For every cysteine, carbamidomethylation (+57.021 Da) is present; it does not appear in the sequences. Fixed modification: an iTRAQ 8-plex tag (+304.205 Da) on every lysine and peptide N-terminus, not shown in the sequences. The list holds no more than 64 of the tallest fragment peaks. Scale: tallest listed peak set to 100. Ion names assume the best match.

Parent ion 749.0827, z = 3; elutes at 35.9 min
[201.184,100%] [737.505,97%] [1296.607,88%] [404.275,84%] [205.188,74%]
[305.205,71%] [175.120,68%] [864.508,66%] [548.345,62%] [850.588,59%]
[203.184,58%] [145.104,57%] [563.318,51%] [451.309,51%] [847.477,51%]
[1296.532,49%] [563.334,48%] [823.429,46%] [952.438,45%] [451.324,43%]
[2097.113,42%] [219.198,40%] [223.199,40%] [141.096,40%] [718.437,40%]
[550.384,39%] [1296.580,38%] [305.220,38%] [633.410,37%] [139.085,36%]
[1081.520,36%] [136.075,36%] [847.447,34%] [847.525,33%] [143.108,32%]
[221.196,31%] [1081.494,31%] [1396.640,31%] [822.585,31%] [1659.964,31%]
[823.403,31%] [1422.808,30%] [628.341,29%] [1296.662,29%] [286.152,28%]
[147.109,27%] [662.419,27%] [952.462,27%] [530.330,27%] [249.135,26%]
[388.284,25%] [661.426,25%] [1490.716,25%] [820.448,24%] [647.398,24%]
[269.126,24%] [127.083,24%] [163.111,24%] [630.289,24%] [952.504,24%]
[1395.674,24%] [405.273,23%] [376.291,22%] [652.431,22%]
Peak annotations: 175.120 y1; 286.152 y2-NH3; 563.334 y4; 647.398 b6++; 737.505 b1; 822.585 a2; 823.403 y6; 850.588 b2; 952.462 y7; 1081.494 y8; 1296.580 y10; 1395.674 y11; 1422.808 b7; 1490.716 y12-H2O
Putative peptide: KLVSQEEMEFIQR
Chance of being right: 99%
Next best: none in contention
Mods: only the fixed ones
Monoisotopic mass: 2244.2398 Da
Explained intensity: 22%
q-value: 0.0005
Protein: Alpha-ketoglutarate dehydrogenase subunit 4 (KGD4, A0ABI7XYJ1)
Location: 100-112
Organism: Felis catus
Precursor neutral mass: 2244.226 Da

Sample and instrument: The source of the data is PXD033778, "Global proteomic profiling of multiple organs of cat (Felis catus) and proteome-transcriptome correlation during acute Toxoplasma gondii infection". Organism of origin: Felis catus. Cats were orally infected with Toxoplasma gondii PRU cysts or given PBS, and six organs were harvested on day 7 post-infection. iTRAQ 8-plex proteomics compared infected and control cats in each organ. Experimental condition: time: 7 days post-infection. Cleavage enzyme: trypsin. Data acquired on TripleTOF 5600.